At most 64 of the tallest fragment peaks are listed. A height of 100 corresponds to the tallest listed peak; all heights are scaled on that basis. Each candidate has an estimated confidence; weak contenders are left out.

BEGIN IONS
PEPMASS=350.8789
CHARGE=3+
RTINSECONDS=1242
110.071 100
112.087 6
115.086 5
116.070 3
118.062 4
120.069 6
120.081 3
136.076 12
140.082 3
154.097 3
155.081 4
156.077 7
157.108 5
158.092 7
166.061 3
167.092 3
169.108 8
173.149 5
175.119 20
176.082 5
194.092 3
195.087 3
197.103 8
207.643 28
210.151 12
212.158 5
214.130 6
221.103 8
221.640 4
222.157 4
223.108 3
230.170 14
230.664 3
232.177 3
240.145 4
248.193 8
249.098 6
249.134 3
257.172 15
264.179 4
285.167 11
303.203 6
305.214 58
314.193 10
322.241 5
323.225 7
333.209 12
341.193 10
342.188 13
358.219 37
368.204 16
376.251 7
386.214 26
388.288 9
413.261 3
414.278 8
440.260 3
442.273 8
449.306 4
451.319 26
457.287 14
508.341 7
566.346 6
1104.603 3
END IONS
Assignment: RGATVDK[+304.2071] - near certain
Modifications: a TMTpro tag on K7 | Chemical formula: C38[13C]7H80N12[15N]2O14 | Monoisotopic mass: 1049.6154 Da | Protein match: Pre-mRNA-processing-splicing factor 8 (Prpf8, Q99PV0) | Taxon: Mus musculus | Measured neutral mass: 1049.615 Da | Stretches of unproven order: R1-G2
Peak assignments: 305.214 [tag ion] | 358.219 [a4] | 451.319 [y1] | 386.214 [b4] | 368.204 [b4-H2O] | 257.172 [a3] | 333.209 [y3++] | 285.167 [b3] | 197.103 [b2-NH3] | 112.087 [immonium R-NH3] | 214.130 [b2] | 566.346 [y2]

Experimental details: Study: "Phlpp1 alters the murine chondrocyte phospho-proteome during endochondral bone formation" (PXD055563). Source organism: Mus musculus. Conditions of this sample: material: chondrocytes; extract: total protein (unenriched); fraction: 02. Enzyme used for proteolysis: trypsin. The instrument was Orbitrap Fusion Lumos.